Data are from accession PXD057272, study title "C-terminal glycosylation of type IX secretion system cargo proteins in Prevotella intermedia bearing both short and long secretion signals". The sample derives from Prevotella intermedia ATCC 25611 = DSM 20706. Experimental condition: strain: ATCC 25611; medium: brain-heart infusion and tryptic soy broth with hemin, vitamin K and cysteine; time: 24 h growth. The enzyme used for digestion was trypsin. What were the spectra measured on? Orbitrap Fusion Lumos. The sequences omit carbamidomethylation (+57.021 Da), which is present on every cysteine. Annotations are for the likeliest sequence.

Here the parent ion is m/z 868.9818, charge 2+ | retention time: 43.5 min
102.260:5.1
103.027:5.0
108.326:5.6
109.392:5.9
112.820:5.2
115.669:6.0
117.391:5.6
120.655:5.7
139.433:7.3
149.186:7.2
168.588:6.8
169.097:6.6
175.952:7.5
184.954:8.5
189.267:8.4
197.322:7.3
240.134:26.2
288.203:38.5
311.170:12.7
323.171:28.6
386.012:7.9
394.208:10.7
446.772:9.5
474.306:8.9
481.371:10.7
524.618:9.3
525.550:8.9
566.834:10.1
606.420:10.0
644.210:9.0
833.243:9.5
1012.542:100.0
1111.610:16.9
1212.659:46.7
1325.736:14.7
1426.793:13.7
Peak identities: 288.203 y2, 1012.542 y10, 1111.610 y11, 1212.659 y12, 1325.736 y13, 1426.793 y14, 169.097 b2, 240.134 b3, 311.170 b4, 394.208 b5-H2O
Assignment: APAATITVPAEAAAVDLR (confidence 90%)
PTMs: none | Molecular formula: C76H129N21O25 | Theoretical neutral mass: 1735.9468 Da | Explained intensity: 57% | Cleavages seen: 8 of 17 | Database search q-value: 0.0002 | Protein match: Trypsin (CUC04_01350, A0A2G9IF22) | Protein positions: 756-773